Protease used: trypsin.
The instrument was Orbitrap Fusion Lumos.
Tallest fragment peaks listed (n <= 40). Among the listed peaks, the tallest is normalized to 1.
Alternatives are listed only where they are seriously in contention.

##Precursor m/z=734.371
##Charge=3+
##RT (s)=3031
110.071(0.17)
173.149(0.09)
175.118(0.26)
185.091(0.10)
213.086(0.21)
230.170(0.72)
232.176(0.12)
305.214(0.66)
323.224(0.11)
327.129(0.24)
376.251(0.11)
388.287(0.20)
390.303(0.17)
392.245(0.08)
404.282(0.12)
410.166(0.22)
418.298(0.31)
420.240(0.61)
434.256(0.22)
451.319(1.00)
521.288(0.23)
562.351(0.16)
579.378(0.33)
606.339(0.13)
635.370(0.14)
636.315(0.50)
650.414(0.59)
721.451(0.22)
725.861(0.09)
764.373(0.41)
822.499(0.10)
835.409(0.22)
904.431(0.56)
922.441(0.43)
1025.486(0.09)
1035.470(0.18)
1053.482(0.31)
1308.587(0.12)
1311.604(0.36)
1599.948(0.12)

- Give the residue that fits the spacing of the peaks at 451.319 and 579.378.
  The spacing of 128.059 matches glutamine (Q), whose residue mass is 128.059.

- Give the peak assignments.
  451.32 = y1 +K(+304.21) | 579.38 = y2 +Q | 650.41 = y3 +A | 721.45 = y4 +A | 822.50 = y5 +T | 420.24 = b1 +(+304.21)-N(+0.98) | 521.29 = b2 +T | 636.32 = b3 +D | 764.37 = b4 +Q | 835.41 = b5 +A | 922.44 = b6 +S | 1053.48 = b7 +M | 562.35 = y2-NH3 | 904.43 = b6-H2O | 1035.47 = b7-H2O | 392.25 = a1 | 1025.49 = a7 | 185.09 = internal-PD-CO | 213.09 = internal-PD | 327.13 = internal-PDN | 305.21 = intact tag

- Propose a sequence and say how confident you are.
  (+304.21)-N(+0.98)TDQASMPDNTAAQK(+304.21) (99%)

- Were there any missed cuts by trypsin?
  Count: 0.

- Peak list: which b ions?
  b1, b2, b3, b4, b5, b6 and b7.

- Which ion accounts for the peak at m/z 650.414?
  At m/z 650.414: y3, corresponding to the last 3 residues (AQK), charge 1+.

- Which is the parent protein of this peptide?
  Myosin-11 (Myh11, O08638), residues 366 to 380; it is shared, with other genes numbering 1.